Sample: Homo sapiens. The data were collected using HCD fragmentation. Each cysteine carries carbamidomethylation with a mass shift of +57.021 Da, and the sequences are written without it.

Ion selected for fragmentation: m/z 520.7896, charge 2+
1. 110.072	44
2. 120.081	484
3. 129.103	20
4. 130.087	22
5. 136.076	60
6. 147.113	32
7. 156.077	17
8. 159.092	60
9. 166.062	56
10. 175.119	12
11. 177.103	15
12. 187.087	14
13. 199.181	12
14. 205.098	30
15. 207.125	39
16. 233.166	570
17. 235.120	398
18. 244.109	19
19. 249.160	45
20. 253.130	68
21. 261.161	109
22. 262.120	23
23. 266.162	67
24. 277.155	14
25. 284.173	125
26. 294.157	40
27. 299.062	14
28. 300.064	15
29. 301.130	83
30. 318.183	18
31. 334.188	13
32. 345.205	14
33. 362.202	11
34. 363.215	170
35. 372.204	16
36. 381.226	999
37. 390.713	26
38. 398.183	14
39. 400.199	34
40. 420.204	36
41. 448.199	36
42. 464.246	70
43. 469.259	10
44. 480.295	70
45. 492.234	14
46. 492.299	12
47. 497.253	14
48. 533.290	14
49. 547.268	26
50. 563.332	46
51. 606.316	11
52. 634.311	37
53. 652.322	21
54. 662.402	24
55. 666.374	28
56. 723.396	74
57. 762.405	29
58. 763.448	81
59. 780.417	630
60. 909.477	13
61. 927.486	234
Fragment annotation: [(381.226, "y3"), (780.417, "y7"), (233.166, "a2"), (120.081, "imm. F"), (235.120, "PH internal"), (927.486, "y8"), (363.215, "y3-H2O"), (284.173, "y2"), (261.161, "b2"), (301.130, "GGW internal"), (723.396, "y6"), (480.295, "y4"), (464.246, "y8++"), (266.162, "y2-H2O"), (159.092, "imm. W"), (110.072, "imm. H"), (207.125, "PH-CO internal"), (448.199, "FGGW internal"), (400.199, "GGWV internal"), (147.113, "y1"), (205.098, "FG internal"), (666.374, "y5"), (390.713, "y7++"), (262.120, "FGG internal"), (130.087, "y1-NH3"), (129.103, "y1-H2O"), (244.109, "GW internal"), (318.183, "b3"), (177.103, "FG-CO internal"), (334.188, "VPH internal"), (362.202, "y6++")]
First choice: IFGGWVPHK (confidence 99%)
Modified residues: none
Chemical formula: C52H73N13O10
Precursor error: +4.1 ppm
Species: Homo sapiens
Measured neutral mass: 1039.565 Da